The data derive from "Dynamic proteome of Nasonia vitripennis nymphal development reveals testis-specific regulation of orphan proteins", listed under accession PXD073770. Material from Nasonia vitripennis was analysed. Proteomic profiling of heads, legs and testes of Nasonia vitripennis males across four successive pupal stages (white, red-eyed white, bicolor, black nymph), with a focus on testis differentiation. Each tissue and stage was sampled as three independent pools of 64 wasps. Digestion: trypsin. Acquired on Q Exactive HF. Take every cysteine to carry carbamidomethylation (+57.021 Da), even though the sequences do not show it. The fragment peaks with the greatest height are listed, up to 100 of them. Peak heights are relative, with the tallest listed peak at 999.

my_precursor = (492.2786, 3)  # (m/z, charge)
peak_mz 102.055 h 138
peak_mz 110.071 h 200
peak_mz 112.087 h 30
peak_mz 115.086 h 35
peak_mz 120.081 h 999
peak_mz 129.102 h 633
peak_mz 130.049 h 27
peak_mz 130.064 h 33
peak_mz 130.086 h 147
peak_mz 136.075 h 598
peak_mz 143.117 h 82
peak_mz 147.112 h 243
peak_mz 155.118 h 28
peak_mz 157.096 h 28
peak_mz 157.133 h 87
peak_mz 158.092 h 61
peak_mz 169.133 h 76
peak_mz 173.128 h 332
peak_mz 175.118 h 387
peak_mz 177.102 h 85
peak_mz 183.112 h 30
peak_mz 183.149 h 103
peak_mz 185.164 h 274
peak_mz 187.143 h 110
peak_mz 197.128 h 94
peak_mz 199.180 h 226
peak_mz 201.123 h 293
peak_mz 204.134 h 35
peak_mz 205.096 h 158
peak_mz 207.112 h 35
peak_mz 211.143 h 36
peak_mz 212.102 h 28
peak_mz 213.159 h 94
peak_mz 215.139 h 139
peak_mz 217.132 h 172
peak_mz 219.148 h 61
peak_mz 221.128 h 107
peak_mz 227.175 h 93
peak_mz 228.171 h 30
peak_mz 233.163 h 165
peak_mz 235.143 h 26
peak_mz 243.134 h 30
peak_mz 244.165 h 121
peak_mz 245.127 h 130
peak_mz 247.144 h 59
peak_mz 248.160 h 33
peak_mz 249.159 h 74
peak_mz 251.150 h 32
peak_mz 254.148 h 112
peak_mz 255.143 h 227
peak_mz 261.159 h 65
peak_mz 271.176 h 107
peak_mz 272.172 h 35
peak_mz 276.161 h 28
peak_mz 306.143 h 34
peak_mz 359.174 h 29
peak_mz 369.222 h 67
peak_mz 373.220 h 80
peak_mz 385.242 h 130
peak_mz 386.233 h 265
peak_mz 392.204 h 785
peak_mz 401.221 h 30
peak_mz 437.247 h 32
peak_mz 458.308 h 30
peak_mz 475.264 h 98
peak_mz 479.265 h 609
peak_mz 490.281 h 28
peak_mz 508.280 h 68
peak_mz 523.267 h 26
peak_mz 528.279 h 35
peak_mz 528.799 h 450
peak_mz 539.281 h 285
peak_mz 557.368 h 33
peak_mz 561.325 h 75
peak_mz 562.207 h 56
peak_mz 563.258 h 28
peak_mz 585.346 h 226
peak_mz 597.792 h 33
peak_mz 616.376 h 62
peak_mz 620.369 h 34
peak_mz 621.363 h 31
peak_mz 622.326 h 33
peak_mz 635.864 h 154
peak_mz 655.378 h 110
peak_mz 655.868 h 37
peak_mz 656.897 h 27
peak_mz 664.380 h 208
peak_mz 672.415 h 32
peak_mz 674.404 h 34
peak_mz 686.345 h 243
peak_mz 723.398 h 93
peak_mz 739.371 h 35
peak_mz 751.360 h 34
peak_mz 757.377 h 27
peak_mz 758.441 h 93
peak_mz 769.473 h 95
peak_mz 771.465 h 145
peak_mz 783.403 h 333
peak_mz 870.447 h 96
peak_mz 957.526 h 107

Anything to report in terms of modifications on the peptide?
Modifications to report: none.

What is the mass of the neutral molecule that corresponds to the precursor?
The expression (m/z − 1.00728) × 3 evaluates to 1473.814 Da.

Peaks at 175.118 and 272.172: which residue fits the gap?
Between the peaks lies a gap of 97.054, matching proline (P), for which the residue mass is 97.053.

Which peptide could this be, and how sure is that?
{"FGTIVPFTSRPPR": "99%"}

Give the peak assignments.
112.087 (imm(R-NH3)); 120.081 (imm(F)); 158.092 (y_1-NH3); 175.118 (y_1); 177.102 (a_2); 205.096 (b_2); 255.143 (y_2-NH3); 272.172 (y_2); 306.143 (b_3); 369.222 (y_3); 401.221 (b_4-H2O); 479.265 (y_8 2+); 528.799 (y_9 2+); 585.346 (y_10 2+); 635.864 (y_11 2+); 655.868 (y_12-NH3 2+); 664.380 (y_12 2+); 957.526 (y_8)

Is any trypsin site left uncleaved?
There are none.